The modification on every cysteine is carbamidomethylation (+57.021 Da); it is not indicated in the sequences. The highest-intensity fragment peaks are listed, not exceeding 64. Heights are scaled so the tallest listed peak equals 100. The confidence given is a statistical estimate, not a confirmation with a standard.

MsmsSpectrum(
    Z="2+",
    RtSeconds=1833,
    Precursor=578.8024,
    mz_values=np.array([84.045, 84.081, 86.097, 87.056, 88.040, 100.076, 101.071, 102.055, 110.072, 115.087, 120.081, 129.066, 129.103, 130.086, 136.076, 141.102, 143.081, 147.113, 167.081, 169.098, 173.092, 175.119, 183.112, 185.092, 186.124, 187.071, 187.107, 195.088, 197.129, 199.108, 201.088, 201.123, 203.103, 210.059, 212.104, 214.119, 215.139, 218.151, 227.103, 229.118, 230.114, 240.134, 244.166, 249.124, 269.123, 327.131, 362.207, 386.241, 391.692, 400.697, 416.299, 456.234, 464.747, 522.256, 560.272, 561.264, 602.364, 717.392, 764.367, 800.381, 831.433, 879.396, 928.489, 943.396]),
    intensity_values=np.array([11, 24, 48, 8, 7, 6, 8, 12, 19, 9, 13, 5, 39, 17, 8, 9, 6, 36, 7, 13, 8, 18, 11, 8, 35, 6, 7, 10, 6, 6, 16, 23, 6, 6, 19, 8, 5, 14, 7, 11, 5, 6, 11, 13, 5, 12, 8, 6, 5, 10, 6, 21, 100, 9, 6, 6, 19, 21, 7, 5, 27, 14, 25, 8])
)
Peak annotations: y1 +K = 147.11; y3 +LR = 416.30; y5 +GE = 602.36; y6 +D = 717.39; y7 +N = 831.43; y8 +P = 928.49; y8^2 = 464.75; y9^2 +D = 522.26; b2 +ID = 229.12; y1-H2O = 129.10; y1-NH3 = 130.09; y8-NH3^2 = 456.23; a2 = 201.12; internal GE = 187.07; internal PN = 212.10; internal DPN = 327.13; imm. E-H2O = 84.05; imm. K-NH3 = 84.08; imm. L/I = 86.10; imm. N = 87.06; imm. D = 88.04; imm. E = 102.06
Possible sequences:
  IDPNDGELRK | 0.99
Elemental formula: C48H81N15O18
Calculated monoisotopic mass: 1155.5884 Da
Matched intensity: 56%
Backbone bonds with an ion: 7 of 9
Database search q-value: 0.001
Protein match: ABC transporter domain-containing protein (abcf-1, Q19554)
Protein's organism: Caenorhabditis elegans
Measured neutral mass: 1155.590 Da
Residues the ladder does not order: G6-E7, L8-R9

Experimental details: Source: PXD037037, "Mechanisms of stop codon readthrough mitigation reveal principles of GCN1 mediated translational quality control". Organisms in this study: Caenorhabditis elegans and Homo sapiens. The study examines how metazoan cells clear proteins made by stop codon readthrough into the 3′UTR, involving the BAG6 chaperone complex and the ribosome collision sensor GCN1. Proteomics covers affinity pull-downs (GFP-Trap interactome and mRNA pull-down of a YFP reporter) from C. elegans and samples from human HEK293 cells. Digestion enzyme: trypsin. MS/MS on Q Exactive HF, fragmentation by HCD.